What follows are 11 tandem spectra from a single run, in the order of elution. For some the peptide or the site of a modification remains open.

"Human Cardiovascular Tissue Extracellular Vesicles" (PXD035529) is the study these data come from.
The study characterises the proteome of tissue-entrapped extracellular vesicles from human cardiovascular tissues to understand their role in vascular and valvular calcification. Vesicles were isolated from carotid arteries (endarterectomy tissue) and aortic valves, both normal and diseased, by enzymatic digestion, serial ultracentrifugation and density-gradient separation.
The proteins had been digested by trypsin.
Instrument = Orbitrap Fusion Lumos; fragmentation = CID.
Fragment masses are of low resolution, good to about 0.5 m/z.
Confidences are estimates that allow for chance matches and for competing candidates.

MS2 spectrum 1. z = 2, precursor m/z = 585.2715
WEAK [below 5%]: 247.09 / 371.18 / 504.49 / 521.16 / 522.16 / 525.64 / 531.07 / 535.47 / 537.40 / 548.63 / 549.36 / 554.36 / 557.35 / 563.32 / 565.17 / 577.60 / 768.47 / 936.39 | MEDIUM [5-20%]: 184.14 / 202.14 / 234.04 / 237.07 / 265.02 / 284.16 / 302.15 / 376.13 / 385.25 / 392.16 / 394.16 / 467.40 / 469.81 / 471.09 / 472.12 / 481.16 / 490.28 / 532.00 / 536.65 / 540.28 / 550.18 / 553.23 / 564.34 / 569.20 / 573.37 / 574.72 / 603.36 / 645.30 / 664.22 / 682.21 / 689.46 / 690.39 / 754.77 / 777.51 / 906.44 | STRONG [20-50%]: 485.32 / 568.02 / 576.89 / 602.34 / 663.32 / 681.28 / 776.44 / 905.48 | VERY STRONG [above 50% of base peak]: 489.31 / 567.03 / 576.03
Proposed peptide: M[Dioxidation]TESSLPSASK, 90%
Precursor error: +0.2 ppm
Bonds covered: 7 of 10
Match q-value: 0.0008
Peak identities: 234.04 [y2], 237.07 [a2], 247.09 [b2-H2O], 265.02 [b2], 302.15 [y6^2], 376.13 [b3-H2O], 392.16 [y4], 394.16 [b3], 481.16 [b4], 489.31 [y5], 490.28 [y5 iso1], 550.18 [b5-H2O], 576.03 [prec-H2O^2], 602.34 [y6], 603.36 [y6 iso1], 663.32 [b6-H2O], 664.22 [b6-H2O iso1], 681.28 [b6], 682.21 [b6 iso1], 689.46 [y7], 690.39 [y7 iso1], 776.44 [y8], 777.51 [y8 iso1], 905.48 [y9], 906.44 [y9 iso1], 936.39 [b9]

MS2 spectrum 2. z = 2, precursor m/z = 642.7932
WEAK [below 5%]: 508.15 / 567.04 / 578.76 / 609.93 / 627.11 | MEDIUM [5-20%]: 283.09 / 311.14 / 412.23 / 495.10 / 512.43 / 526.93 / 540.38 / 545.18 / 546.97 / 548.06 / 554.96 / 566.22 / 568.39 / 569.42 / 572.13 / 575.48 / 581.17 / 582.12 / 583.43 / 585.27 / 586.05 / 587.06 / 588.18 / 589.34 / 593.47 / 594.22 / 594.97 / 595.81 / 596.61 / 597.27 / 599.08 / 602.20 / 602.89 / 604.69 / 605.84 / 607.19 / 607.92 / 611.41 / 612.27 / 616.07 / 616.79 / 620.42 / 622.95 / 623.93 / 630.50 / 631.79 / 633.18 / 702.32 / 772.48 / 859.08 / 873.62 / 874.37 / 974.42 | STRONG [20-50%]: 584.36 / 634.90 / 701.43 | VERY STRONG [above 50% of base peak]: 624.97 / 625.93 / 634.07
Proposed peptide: M[Dioxidation]FTTAPDQVDK, 90%
Precursor error: +1.2 ppm
Bonds covered: 4 of 10
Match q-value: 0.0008
Peak identities: 283.09 [a2], 311.14 [b2], 412.23 [b3], 566.22 [b5-H2O], 584.36 [b5], 585.27 [b5 iso1], 634.07 [prec-H2O^2], 701.43 [y6], 702.32 [y6 iso1], 772.48 [y7], 873.62 [y8], 974.42 [y9]

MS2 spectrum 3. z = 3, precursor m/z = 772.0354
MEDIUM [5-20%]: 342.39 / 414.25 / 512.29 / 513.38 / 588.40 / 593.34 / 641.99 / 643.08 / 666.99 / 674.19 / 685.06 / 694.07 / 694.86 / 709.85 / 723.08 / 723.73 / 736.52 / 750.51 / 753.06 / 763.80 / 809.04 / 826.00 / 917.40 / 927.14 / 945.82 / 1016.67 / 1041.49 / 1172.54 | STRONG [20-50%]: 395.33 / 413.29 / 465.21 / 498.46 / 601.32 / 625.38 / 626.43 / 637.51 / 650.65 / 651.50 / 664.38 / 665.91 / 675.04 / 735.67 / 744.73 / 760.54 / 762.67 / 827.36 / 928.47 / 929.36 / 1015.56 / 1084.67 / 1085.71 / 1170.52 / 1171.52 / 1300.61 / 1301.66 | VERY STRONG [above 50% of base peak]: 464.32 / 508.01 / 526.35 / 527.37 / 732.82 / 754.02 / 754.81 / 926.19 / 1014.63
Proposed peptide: LSVSGRDENSVELTM[Dioxidation]AEGPYK, 40%
Peak identities: 464.32 [y4], 465.21 [y4 iso1], 593.34 [y5], 637.51 [b12^2], 664.38 [y6], 685.06 [b13-H2O^2], 694.07 [b13^2], 744.73 [b14^2], 826.00 [b15^2], 827.36 [y7], 926.19 [b17^2], 928.47 [y8], 929.36 [y8 iso1], 1041.49 [y9], 1084.67 [b20^2], 1170.52 [y10]

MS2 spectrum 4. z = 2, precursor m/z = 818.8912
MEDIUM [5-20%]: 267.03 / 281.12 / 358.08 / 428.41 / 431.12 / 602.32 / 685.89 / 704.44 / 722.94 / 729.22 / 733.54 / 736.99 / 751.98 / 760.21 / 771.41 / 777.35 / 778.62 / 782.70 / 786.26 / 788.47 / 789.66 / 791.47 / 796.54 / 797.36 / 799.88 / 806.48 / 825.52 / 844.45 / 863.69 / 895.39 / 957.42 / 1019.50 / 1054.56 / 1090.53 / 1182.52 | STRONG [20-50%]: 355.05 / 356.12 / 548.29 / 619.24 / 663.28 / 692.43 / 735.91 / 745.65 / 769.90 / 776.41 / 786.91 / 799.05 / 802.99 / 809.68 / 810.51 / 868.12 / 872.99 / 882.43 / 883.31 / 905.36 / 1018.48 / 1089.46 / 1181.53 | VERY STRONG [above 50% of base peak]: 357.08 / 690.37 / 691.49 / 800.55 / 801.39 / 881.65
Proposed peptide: LDNLM[Dioxidation]LELDGTENK, 90%
Precursor error: +1.0 ppm
Bonds covered: 6 of 13
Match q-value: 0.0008
Peak identities: 548.29 [y5], 602.32 [b5-NH3], 619.24 [b5], 663.28 [y6], 704.44 [a6], 776.41 [y7], 777.35 [y7 iso1], 809.68 [prec-H2O^2], 844.45 [b7-NH3], 905.36 [y8], 957.42 [b8-NH3], 1018.48 [y9], 1019.50 [y9 iso1], 1089.46 [b9], 1090.53 [b9 iso1], 1181.53 [y10], 1182.52 [y10 iso1]

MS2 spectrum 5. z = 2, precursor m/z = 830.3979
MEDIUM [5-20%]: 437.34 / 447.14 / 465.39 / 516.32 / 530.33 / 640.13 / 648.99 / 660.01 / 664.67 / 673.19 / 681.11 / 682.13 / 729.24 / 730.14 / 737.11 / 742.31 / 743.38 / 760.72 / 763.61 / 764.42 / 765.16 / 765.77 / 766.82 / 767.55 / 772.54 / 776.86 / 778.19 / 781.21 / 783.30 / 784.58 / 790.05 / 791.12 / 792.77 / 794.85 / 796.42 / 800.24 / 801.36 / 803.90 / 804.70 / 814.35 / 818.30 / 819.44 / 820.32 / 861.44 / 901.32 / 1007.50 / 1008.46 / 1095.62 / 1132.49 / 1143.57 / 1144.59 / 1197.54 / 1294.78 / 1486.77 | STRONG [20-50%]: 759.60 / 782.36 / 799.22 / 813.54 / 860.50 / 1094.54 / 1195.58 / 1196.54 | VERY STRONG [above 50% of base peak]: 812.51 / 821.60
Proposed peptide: TTM[Dioxidation]VTSFTNEDLLR, 90%
Precursor error: -0.5 ppm
Bonds covered: 7 of 13
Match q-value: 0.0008
Peak identities: 447.14 [b4-H2O], 516.32 [y4], 782.36 [b7-H2O], 783.30 [b7-H2O iso1], 821.60 [prec-H2O^2], 860.50 [y7], 861.44 [y7 iso1], 901.32 [b8], 1007.50 [y8], 1008.46 [y8 iso1], 1094.54 [y9], 1095.62 [y9 iso1], 1144.59 [b10], 1195.58 [y10], 1294.78 [y11]

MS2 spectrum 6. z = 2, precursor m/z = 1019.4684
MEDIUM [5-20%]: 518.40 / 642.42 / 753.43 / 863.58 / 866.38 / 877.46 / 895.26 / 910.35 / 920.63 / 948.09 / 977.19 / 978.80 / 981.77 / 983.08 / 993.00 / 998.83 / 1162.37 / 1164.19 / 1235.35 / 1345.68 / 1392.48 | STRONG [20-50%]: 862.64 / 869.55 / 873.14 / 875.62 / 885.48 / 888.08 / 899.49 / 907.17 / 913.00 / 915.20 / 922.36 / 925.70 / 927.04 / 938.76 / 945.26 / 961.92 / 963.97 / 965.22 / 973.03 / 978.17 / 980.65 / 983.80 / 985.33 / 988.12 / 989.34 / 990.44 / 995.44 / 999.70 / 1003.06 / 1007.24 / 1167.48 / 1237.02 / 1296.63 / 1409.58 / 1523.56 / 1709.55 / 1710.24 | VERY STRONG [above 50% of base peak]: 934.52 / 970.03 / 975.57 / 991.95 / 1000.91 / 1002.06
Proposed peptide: VAGTGEGGLEEM[Dioxidation]VEELNSGK, 85%
Precursor error: +0.7 ppm
Bonds covered: 9 of 19
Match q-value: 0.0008
Peak identities: 518.40 [y5], 875.62 [y8], 934.52 [y18^2], 970.03 [y19^2], 1167.48 [y10], 1296.63 [y11], 1392.48 [y12-NH3], 1409.58 [y12], 1523.56 [y14], 1709.55 [y16]

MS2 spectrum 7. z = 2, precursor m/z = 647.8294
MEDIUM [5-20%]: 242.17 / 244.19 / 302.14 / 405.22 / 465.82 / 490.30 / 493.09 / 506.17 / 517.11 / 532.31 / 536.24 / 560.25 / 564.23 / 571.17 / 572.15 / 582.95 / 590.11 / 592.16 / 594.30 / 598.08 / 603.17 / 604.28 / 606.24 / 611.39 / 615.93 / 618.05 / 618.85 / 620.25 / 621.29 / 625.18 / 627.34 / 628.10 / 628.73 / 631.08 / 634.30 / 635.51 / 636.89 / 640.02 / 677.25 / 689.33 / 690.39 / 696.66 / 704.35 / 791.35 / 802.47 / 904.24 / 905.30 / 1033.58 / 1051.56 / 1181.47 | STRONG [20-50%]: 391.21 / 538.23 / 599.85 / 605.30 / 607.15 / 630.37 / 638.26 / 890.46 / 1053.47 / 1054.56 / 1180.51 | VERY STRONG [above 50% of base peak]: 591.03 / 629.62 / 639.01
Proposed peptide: LQM[Dioxidation]WVDVFPK, 90%
Precursor error: +1.2 ppm
Bonds covered: 7 of 9
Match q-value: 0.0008
Peak identities: 242.17 [b2], 244.19 [y2], 391.21 [y3], 405.22 [b3], 490.30 [y4], 591.03 [b4 or y9^2], 605.30 [y5], 639.01 [prec-H2O^2], 690.39 [b5], 704.35 [y6], 890.46 [y7], 1051.56 [b8], 1053.47 [y8], 1054.56 [y8 iso1]

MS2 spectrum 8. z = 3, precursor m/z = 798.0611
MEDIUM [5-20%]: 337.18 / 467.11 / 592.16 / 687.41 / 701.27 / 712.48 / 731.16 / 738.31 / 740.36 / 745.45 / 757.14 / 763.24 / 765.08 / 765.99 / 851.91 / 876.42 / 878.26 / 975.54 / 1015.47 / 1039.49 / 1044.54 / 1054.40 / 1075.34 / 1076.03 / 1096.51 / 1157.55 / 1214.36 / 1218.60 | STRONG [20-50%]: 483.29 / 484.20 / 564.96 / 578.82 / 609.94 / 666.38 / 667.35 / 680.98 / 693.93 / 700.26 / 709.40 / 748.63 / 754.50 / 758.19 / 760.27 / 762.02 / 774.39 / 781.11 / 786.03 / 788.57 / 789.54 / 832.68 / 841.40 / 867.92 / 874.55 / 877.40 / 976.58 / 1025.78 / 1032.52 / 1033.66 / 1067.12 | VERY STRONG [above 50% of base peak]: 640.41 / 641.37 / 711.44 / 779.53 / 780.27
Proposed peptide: LNDGH[Oxidation]FM[Oxidation]PVLGFGTYAPAEVPK, 20%; or LNDGHFM[Oxidation]P[Oxidation]VLGFGTYAPAEVPK, 10%
Peak identities under the best match: 578.82 [b10^2], 640.41 [y6], 680.98 [b12^2], 700.26 [b6], 701.27 [b6 iso1], 709.40 [b13^2], 711.44 [y7], 712.48 [y7 iso1], 841.40 [b15^2], 867.92 [b16-H2O^2], 874.55 [y8], 877.40 [b16^2], 975.54 [y9], 1015.47 [a9 or y10-NH3], 1025.78 [y19^2 or b19^2], 1032.52 [y10], 1033.66 [y10 iso1], 1075.34 [b20^2], 1218.60 [y12-H2O]

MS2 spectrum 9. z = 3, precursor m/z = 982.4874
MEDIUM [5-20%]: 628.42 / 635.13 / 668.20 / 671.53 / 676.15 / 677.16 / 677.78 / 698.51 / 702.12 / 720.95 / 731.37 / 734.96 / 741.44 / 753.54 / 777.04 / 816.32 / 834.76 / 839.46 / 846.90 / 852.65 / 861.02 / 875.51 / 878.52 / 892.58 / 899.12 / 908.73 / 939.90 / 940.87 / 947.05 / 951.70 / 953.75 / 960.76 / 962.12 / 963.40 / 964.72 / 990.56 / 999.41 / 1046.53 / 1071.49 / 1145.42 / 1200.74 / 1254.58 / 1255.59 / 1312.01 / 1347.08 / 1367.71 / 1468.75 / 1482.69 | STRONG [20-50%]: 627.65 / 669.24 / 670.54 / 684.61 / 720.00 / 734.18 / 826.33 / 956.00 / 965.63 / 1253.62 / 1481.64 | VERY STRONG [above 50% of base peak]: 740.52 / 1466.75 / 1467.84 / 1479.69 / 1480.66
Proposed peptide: AALAGGTTM[Oxidation]IIDHVVPEPESSLTEAYEK, 40%
Peak identities: 627.65 [y11^2], 635.13 [b13^2], 684.61 [b14^2], 734.18 [b15^2], 740.52 [y6 or y13^2], 839.46 [y15^2], 846.90 [b17^2], 875.51 [a10], 899.12 [y16-H2O^2], 965.63 [y17^2], 1253.62 [y11], 1254.58 [y11 iso1], 1367.71 [b14], 1466.75 [b15], 1467.84 [b15 iso1], 1479.69 [y13], 1480.66 [y13 iso1]

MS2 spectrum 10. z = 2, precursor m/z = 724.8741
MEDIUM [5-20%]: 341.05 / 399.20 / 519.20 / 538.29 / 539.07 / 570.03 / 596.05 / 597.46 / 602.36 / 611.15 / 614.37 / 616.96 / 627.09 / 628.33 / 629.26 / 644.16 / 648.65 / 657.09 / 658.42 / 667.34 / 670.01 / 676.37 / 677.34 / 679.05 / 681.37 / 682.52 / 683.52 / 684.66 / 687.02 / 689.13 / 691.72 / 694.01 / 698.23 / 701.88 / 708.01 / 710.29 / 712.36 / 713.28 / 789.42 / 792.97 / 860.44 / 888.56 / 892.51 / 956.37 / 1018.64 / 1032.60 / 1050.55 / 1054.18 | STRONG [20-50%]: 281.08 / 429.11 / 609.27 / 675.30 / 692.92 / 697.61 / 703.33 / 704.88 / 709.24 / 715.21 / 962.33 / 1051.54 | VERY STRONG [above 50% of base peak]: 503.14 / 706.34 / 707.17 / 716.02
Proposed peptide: LDAVNTLLAM[Dioxidation]AER, 40%
Peak identities: 399.20 [b4], 538.29 [y4], 609.27 [y5], 614.37 [b6], 716.02 [prec-H2O^2], 1050.55 [y9]

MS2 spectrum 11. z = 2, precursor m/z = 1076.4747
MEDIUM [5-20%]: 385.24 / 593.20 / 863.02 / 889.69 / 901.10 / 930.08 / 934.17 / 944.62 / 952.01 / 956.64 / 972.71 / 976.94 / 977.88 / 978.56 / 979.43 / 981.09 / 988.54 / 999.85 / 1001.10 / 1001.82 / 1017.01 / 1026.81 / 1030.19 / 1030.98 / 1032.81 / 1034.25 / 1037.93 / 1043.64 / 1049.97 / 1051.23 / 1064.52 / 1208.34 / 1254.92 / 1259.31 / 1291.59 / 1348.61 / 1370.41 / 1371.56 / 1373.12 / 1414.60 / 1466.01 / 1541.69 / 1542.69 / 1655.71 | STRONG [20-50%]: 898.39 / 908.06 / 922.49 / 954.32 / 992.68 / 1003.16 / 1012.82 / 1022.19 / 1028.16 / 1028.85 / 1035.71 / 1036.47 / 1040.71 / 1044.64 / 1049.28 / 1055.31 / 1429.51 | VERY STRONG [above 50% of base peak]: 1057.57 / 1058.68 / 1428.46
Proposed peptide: GPDDILLGM[Dioxidation]FYDTDDASFK, 40%
Peak identities: 385.24 [b4], 593.20 [b6-H2O], 898.39 [y8], 944.62 [b9], 1208.34 [y10], 1371.56 [y11], 1428.46 [y12], 1429.51 [y12 iso1], 1541.69 [y13], 1542.69 [y13 iso1]